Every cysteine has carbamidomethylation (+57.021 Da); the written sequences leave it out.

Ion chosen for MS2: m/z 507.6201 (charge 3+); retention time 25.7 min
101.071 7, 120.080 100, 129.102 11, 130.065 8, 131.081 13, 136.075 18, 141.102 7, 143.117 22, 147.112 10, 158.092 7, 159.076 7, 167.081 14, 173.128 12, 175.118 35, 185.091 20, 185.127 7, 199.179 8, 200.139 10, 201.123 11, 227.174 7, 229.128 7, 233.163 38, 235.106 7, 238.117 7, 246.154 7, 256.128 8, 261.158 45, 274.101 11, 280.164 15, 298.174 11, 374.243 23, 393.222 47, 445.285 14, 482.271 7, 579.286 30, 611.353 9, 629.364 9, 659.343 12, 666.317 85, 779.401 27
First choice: FLIAPSILSADFAR - 99%
PTMs: none | Calculated monoisotopic mass: 1519.8399 Da | Error: -0.9 ppm | Bonds covered: 9 of 13 | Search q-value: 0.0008 | Precursor neutral mass: 1519.838 Da | Order not shown by the fragments: F1-L2, A4-S6, A10-D11
Peak identities:
ion	m/z
y1+	175.118
y2+	246.154
y3+	393.222
y5+	579.286
y6+	666.317
y7+	779.401
b2+	261.158
b3+	374.243
b6+	629.364
y1-NH3+	158.092
y2-NH3+	229.128
b6-H2O+	611.353
a2+	233.163
int SA-CO	131.081
int SA	159.076
int PS-H2O	167.081
int SI-CO	173.128
int PS	185.091
int IA	185.127
int LI-CO	199.179
int SI	201.123
int LI	227.174
int APS-H2O	238.117
int APS	256.128
int SAD	274.101
int PSI-H2O	280.164
int PSI	298.174
imm. F	120.080

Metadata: Peptides were generated by digestion with trypsin. Setup: Q Exactive HF, HCD.